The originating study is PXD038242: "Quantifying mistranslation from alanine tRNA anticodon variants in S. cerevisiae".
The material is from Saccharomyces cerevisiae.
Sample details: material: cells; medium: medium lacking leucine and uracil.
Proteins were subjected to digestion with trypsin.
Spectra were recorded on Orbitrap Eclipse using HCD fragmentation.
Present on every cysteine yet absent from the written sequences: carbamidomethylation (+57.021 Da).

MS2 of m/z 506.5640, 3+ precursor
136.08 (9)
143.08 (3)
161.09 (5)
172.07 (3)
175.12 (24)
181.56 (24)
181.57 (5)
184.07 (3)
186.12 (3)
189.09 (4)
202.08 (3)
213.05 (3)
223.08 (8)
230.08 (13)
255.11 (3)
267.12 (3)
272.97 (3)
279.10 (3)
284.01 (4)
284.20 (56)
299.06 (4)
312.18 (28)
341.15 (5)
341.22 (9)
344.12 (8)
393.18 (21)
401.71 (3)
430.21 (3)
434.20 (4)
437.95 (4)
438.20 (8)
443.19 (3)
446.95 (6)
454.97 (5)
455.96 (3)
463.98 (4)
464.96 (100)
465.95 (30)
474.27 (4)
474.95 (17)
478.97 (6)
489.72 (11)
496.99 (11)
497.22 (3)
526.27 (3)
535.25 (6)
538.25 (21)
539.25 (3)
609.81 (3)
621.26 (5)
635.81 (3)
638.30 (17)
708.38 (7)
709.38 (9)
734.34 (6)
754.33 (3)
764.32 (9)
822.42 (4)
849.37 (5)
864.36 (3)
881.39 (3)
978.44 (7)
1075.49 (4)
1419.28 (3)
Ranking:
- NDNVPPQDPNDHR: 99%
Modifications: none
Error: +3.1 ppm
Share of listed intensity explained: 28%
Backbone bonds with an ion: 8 of 12
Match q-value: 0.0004
From protein: ERAD-associated E3 ubiquitin-protein ligase DOA10 (SSM4, P40318)
Residues whose order the peaks leave open: N1-D2, Q7-D8, P9-D11
Ions assigned:
312.18: y2
175.12: y1
538.25: y9^2+
638.30: y5
230.08: b2
489.72: y8^2+
344.12: b3
438.20: PPQD internal
978.44: y8
535.25: PPQDP internal
341.15: PQD internal
1075.49: y9
202.08: a2
881.39: y7
443.19: b4
213.05: b2-NH3
430.21: y11^3+
864.36: y7-NH3